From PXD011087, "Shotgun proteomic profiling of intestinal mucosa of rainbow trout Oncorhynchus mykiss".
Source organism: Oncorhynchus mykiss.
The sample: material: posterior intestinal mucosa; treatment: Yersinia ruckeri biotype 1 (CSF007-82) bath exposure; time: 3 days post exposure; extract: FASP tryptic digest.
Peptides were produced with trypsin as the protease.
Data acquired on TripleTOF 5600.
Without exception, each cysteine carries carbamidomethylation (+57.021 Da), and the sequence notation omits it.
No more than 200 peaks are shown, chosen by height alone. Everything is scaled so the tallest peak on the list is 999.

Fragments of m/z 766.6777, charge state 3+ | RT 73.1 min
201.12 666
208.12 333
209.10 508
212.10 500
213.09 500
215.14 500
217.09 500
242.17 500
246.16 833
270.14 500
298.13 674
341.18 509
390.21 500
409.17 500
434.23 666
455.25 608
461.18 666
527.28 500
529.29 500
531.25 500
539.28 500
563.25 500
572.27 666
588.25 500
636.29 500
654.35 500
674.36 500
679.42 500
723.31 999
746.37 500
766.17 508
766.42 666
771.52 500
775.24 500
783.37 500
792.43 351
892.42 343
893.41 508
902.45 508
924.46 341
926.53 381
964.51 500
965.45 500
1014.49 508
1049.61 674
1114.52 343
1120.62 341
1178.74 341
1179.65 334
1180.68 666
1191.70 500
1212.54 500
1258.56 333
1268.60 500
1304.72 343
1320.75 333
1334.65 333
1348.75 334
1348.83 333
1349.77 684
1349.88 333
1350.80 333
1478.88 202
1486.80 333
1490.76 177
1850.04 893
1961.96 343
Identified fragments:
ion	m/z
y3	390.21
y5	636.29
y6	723.31
y8	893.41
y11	1212.54
b11	1258.56
Ranking:
1. WNDPDM(ox)LVVGDFGLSMDQSR	85%
Modifications: oxidation on M6 | Theoretical neutral mass: 2297.0093 Da | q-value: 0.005 | Taxon: Oncorhynchus mykiss